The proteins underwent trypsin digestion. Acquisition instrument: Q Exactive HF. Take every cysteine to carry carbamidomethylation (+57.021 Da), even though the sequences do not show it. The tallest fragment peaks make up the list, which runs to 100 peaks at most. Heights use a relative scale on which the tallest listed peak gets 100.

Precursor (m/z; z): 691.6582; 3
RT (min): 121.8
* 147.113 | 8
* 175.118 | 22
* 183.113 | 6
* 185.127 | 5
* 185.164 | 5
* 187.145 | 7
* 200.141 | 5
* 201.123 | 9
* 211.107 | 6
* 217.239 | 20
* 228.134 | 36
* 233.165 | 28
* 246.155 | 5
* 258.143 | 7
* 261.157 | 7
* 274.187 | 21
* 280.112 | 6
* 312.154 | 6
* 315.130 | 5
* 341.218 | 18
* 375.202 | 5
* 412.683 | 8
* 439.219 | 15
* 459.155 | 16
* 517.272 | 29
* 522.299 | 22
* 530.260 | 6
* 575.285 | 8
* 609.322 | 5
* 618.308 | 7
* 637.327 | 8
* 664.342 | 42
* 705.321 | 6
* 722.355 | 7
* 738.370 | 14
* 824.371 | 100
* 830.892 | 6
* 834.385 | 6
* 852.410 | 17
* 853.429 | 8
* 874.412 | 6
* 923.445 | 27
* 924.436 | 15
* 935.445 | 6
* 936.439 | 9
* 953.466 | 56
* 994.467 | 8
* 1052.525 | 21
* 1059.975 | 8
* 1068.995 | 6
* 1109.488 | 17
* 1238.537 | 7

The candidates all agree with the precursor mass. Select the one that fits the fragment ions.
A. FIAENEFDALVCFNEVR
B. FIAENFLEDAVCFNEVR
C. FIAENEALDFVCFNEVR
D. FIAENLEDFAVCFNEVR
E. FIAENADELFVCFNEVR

The answer is B, FIAENFLEDAVCFNEVR. Ion matches (b and y): 9 for A, 13 for B, 9 for C, 10 for D and 9 for E.

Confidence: fairly confident, 90%
Explained peaks: 175.118 = y1, 185.127 = int. IA, 233.165 = a2, 261.157 = b2, 274.187 = y2, 315.130 = int. AEN, 375.202 = int. NFL, 412.683 = y6^2, 517.272 = y4, 575.285 = b5, 664.342 = y5, 705.321 = b6-NH3, 722.355 = b6, 824.371 = y6, 923.445 = y7, 994.467 = y8, 1109.488 = y9, 1238.537 = y10
Likely co-fragmented peptide: VQLVGDDFFVTNTDYLAR [z=3] - 228.134 = b2, 246.155 = y2, 341.218 = b3, 522.299 = y4, 637.327 = y5, 953.466 = y8